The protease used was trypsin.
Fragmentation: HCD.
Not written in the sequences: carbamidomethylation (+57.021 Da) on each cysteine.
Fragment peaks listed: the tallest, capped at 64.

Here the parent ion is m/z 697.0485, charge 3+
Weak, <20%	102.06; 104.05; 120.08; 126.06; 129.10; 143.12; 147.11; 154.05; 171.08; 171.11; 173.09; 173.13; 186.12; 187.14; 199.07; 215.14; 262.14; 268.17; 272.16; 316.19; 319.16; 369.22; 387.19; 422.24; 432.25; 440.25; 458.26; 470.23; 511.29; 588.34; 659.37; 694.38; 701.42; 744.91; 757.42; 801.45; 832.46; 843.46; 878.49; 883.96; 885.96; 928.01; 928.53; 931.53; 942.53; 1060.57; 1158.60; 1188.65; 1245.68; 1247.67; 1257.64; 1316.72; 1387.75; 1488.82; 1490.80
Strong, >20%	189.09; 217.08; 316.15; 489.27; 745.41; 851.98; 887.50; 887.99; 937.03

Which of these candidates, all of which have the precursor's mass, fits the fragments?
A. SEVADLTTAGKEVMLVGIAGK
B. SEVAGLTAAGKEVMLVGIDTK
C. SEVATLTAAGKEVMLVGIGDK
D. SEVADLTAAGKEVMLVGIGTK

Option C. Series b and y, matched ions: 7 for A, 7 for B, 25 for C and 7 for D.

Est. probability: 99%
Fragment annotation:
102.06  imm(E)
104.05  imm(M)
129.10  y1-H2O
143.12  internal VA-CO
147.11  y1
171.11  internal VA
173.09  internal AT
186.12  internal GK
187.14  internal TL-CO
189.09  a2
199.07  b2-H2O
215.14  internal TL
217.08  b2
262.14  y2
272.16  internal VAT
316.15  b3
316.19  internal TLT
319.16  y3
387.19  b4
432.25  y4
470.23  b5-H2O
489.27  y5
588.34  y6
694.38  y14(2+)
701.42  y7
744.91  y15(2+)
745.41  y15(2+) iso1
801.45  y16(2+)
832.46  y8
843.46  y17-NH3(2+)
851.98  y17(2+)
878.49  y18-H2O(2+)
887.50  y18(2+)
887.99  y18(2+) iso1
928.01  y19-H2O(2+)
928.53  y19-NH3(2+)
931.53  y9
937.03  y19(2+)
1060.57  y10
1158.60  b12
1188.65  y11
1245.68  y12
1316.72  y13
1387.75  y14
1488.82  y15